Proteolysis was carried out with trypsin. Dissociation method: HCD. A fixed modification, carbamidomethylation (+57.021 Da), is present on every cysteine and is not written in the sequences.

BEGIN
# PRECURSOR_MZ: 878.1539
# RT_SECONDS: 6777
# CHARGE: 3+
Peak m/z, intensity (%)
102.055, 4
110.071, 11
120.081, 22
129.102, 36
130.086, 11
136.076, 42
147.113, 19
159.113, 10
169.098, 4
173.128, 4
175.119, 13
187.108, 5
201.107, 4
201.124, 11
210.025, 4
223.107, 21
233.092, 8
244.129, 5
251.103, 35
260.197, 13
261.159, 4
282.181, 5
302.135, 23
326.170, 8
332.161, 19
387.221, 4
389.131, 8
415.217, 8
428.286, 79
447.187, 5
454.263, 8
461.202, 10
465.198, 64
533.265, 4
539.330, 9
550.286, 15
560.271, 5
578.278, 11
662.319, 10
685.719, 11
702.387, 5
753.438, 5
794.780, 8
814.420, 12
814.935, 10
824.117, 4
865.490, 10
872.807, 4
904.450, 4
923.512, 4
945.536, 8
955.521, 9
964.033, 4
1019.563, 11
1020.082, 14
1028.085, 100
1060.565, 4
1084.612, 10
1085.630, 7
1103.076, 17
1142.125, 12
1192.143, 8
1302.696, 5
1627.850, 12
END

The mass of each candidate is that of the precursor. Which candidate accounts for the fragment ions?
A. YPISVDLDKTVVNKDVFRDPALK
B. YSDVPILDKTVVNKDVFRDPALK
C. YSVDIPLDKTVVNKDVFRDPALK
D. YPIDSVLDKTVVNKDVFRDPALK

C: YSVDIPLDKTVVNKDVFRDPALK. The b and y ion matches total 8 for A, 11 for B, 14 for C and 8 for D.

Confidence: high
Matched peaks:
147.113  y1+
260.197  y2+
428.286  y4+
945.536  y8+
1060.565  y9+
1302.696  y11+
865.490  y15++
1028.085  y18++
1084.612  y19++
1142.125  y20++
794.780  y21+++
251.103  b2+
465.198  b4+
578.278  b5+
1103.076  b19++
129.102  y1-H2O+
130.086  y1-NH3+
1019.563  y18-NH3++
233.092  b2-H2O+
332.161  b3-H2O+
447.187  b4-H2O+
560.271  b5-H2O+
223.107  a2+
550.286  a5+
159.113  internal SV-CO
169.098  internal PA
173.128  internal TV-CO
187.108  internal SV
201.124  internal TV
244.129  internal DK
282.181  internal PAL
302.135  internal SVD
326.170  internal DIP
415.217  internal SVDI
454.263  internal PLDK
120.081  imm. F
136.076  imm. Y